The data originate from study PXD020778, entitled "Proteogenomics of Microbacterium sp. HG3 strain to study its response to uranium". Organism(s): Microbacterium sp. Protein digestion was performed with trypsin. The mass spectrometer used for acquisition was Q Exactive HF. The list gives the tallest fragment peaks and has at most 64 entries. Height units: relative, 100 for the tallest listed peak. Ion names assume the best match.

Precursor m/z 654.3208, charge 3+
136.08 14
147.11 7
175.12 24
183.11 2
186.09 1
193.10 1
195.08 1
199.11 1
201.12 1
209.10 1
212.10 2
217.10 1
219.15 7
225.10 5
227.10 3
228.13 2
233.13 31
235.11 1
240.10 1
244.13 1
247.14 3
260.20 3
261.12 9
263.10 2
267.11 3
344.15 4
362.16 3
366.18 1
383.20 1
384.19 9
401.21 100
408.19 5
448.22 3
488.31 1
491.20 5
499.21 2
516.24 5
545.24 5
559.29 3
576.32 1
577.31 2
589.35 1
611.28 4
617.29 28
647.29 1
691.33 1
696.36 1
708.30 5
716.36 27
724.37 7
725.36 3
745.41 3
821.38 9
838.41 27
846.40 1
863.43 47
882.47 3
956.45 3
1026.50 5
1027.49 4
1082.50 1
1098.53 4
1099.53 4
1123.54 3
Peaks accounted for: 175.12 y1 +R; 401.21 y3 +PE; 516.24 y4 +D; 617.29 y5 +T; 716.36 y6 +V; 863.43 y7 +F; 1123.54 y9 +PY; 263.10 b2 +FD; 448.22 b4 +KG; 611.28 b5 +Y; 724.37 b6 +I; 838.41 b7 +N; 1098.53 b9 +PY; 383.20 y3-H2O; 384.19 y3-NH3; 499.21 y4-NH3; 846.40 y7-NH3; 821.38 b7-NH3; 235.11 a2; 183.11 internal-VT-H2O; 199.11 internal-PE-CO; 201.12 internal-VT; 212.10 internal-NP; 219.15 internal-FV-CO; 227.10 internal-PE; 228.13 internal-IN; 233.13 internal-PY-CO; 244.13 internal-DK; 247.14 internal-FV; 261.12 internal-PY; 408.19 internal-PYF; 136.08 imm(Y); 1099.53 b9 isotope
Candidate peptides:
1. FDKGYINPYFVTDPER - 50%
2. FDKGYLNPYFVTDPER - 50%
The I/L forms fit the peaks equally well.
Precursor neutral mass: 1959.941 Da